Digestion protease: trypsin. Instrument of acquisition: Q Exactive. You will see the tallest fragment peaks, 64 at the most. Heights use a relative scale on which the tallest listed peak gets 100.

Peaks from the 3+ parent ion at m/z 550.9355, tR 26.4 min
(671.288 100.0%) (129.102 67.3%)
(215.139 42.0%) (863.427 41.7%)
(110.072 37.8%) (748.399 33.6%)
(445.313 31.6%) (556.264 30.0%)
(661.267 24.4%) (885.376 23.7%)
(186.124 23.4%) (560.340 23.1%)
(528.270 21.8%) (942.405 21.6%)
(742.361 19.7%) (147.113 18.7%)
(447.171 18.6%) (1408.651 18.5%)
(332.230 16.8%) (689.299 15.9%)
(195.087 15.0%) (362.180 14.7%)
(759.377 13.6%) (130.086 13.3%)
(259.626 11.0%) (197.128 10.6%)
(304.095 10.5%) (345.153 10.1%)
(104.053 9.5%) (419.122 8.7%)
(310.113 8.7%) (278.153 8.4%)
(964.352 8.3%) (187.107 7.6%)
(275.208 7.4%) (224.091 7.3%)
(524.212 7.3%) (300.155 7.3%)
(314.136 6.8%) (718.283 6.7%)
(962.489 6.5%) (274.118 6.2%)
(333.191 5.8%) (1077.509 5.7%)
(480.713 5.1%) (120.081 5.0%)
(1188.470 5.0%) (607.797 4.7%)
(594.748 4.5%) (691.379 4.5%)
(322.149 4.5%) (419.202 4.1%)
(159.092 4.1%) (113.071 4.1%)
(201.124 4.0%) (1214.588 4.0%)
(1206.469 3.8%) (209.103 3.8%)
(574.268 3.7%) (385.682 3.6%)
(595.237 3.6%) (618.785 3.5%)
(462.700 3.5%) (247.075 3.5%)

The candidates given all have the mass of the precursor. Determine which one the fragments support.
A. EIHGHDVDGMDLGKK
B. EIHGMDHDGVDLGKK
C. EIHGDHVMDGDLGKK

Candidate A: EIHGHDVDGMDLGKK.

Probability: 0.99
What each peak is:
* 147.11 = y_1
* 275.21 = y_2
* 332.23 = y_3
* 445.31 = y_4
* 560.34 = y_5
* 691.38 = y_6
* 748.40 = y_7
* 863.43 = y_8
* 962.49 = y_9
* 1077.51 = y_10
* 1214.59 = y_11
* 607.80 = y_11(2+)
* 1408.65 = y_13
* 574.27 = b_5
* 689.30 = b_6
* 345.15 = b_6(2+)
* 480.71 = b_9(2+)
* 1206.47 = b_11
* 129.10 = y_1-H2O
* 130.09 = y_1-NH3
* 362.18 = b_3-H2O
* 419.20 = b_4-H2O
* 556.26 = b_5-H2O
* 671.29 = b_6-H2O
* 385.68 = b_7-H2O(2+)
* 885.38 = b_8-H2O
* 942.41 = b_9-H2O
* 1188.47 = b_11-H2O
* 594.75 = b_11-H2O(2+)
* 215.14 = a_2
* 186.12 = int(GK)
* 195.09 = int(HG)
* 247.08 = int(MD)
* 304.10 = int(DGM)
* 310.11 = int(GHD)
* 419.12 = int(DGMD)
* 447.17 = int(HGHD)
* 104.05 = imm M
* 110.07 = imm H